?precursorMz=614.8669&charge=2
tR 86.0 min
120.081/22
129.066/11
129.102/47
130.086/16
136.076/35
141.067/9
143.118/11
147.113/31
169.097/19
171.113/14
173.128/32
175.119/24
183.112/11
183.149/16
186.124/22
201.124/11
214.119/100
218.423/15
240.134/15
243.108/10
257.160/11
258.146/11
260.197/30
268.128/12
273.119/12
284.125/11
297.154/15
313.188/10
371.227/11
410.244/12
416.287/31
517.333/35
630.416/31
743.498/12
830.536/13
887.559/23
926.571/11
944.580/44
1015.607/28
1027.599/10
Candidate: GGVAGGSILTGVLK - high
Mods: none
Formula: C54H97N15O17
Calculated mass: 1227.7187 Da
Explained intensity: 72%
Organism: Aspergillus fumigatus
Measured neutral mass: 1227.719 Da
Order not shown by the fragments: G1-V3, G11-V12
Peak labels: 147.113 [y1], 260.197 [y2], 416.287 [y4], 517.333 [y5], 630.416 [y6], 743.498 [y7], 830.536 [y8], 887.559 [y9], 944.580 [y10], 1015.607 [y11], 214.119 [b3], 129.102 [y1-18], 130.086 [y1-17], 926.571 [y10-18], 186.124 [a3], 129.066 [internal AG], 143.118 [internal VA-28], 171.113 [internal VA], 173.128 [internal SI-28], 183.112 [internal SI-18], 201.124 [internal SI], 240.134 [internal GSI-18], 258.146 [internal GSI], 273.119 [internal AGGS], 371.227 [internal GSIL]

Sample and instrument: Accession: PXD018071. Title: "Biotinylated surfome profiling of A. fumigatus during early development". The sample analysed here came from Aspergillus fumigatus CEA10. Experimental condition: strain: CEA10; extract: SDS buffer extract. Protein cleavage by trypsin. Mass spectrometer used: Q Exactive HF.